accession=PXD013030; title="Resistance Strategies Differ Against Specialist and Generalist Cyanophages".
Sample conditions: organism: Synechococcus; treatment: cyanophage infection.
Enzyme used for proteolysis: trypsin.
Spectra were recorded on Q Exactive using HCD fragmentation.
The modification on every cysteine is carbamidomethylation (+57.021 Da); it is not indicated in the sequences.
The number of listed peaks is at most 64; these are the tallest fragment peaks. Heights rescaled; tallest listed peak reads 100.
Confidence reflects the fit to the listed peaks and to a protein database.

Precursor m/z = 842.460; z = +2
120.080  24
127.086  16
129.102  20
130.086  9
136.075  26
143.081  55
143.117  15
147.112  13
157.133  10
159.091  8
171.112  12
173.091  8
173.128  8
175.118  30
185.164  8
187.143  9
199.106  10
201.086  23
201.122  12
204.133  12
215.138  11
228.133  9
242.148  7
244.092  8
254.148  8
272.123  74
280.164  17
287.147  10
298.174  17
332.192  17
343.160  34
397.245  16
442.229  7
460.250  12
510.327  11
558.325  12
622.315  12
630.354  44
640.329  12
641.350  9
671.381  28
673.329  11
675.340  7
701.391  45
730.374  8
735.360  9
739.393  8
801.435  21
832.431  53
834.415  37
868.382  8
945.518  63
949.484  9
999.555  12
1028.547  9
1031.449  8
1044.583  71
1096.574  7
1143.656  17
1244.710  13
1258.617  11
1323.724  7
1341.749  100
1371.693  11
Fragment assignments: {"147.112": "y_1 +K", "204.133": "y_2 +G", "332.192": "y_4 +GA", "460.250": "y_5 +Q", "630.354": "y_7 +GL", "701.391": "y_8 +A", "832.431": "y_9 +M", "945.518": "y_10 +L", "1044.583": "y_11 +V", "1143.656": "y_12 +V", "1341.749": "y_14 +PT", "671.381": "y_14 2+", "143.081": "b_2 +AA", "272.123": "b_3 +E", "343.160": "b_4 +A", "640.329": "b_7 +PTV", "739.393": "b_8 +V", "129.102": "y_1-H2O", "130.086": "y_1-NH3", "622.315": "b_7-H2O", "143.117": "internal GL-CO", "171.112": "internal GL", "173.091": "internal AE-CO", "173.128": "internal TV-CO", "199.106": "internal PT", "201.086": "internal AE", "201.122": "internal TV", "242.148": "internal LQ", "280.164": "internal PTV-H2O", "298.174": "internal PTV", "397.245": "internal PTVV", "510.327": "internal PTVVL"}
Proposed sequence: AAEAPTVVLMAGLQGAGK
Match confidence: confident
Molecular formula: C73H126N20O23S | Bonds covered: 13 of 17 | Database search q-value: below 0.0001 | Residues whose order the peaks leave open: P5-T6, G12-L13, G15-A16